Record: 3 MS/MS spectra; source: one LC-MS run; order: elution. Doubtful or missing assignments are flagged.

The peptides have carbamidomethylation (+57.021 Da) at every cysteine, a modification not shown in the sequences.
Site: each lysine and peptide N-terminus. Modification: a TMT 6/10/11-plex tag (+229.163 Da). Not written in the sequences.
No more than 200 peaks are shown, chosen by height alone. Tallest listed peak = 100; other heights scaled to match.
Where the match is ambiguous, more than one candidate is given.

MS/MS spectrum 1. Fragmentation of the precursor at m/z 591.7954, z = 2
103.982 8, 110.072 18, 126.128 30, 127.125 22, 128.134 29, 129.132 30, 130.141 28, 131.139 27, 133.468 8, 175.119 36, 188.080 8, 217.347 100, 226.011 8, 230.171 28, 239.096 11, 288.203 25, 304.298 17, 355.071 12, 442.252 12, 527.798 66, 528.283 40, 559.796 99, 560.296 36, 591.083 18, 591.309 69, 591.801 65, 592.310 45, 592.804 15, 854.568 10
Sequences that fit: unknown
Observed mass: 1181.576 Da

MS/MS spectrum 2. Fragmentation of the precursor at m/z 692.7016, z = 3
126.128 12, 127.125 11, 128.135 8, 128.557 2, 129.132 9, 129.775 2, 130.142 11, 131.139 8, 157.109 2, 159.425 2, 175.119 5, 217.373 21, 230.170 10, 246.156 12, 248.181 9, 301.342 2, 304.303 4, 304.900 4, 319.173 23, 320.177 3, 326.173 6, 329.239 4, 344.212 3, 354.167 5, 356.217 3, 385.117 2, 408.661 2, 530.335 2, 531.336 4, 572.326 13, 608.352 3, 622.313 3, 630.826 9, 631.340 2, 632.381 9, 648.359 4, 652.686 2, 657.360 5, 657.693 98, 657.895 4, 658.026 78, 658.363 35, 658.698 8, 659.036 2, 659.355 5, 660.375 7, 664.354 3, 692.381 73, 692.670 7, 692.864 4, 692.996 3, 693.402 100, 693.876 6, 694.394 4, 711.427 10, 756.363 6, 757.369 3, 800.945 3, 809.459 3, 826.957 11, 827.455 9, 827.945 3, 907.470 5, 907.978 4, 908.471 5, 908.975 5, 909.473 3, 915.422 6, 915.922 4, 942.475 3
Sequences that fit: none found
Observed mass: 2075.083 Da

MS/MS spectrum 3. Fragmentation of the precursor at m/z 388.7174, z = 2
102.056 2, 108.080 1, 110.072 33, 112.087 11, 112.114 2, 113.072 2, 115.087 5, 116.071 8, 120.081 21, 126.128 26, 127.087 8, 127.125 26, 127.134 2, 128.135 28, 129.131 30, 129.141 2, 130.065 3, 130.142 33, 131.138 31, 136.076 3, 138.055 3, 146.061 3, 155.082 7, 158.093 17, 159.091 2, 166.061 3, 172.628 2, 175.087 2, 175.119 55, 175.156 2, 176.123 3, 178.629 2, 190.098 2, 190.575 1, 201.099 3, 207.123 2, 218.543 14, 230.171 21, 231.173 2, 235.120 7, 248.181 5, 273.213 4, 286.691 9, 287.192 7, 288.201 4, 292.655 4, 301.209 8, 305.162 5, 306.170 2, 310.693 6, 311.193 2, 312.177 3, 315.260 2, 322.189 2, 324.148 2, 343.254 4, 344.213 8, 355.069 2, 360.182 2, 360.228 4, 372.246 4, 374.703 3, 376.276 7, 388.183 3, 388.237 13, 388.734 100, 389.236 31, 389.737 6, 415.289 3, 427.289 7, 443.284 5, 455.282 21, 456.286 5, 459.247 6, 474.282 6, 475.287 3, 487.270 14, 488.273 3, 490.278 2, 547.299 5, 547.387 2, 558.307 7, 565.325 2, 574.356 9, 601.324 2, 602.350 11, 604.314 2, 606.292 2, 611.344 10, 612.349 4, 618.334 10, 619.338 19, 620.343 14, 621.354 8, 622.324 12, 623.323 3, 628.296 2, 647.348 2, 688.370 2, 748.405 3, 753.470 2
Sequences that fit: not identified
Observed mass: 775.420 Da
Some peaks fit a peptide that may have been co-isolated: AADAM(ox)PHHWIR/4 at m/z 388.20, with 175.119 y1, 288.201 y2, 372.246 b2, 474.282 y3, 487.270 b3, 558.307 b4, 611.344 y4, 748.405 y5

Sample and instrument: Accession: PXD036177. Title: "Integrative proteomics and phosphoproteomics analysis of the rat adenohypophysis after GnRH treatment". Species: Rattus norvegicus. Sample details: material: adenohypophysis; multiplexed conditions: negative control and GnRH (gonadorelin) treated. Proteolysis was carried out with trypsin. The peptide ions were fragmented by HCD; the mass spectrometer was Q Exactive HF.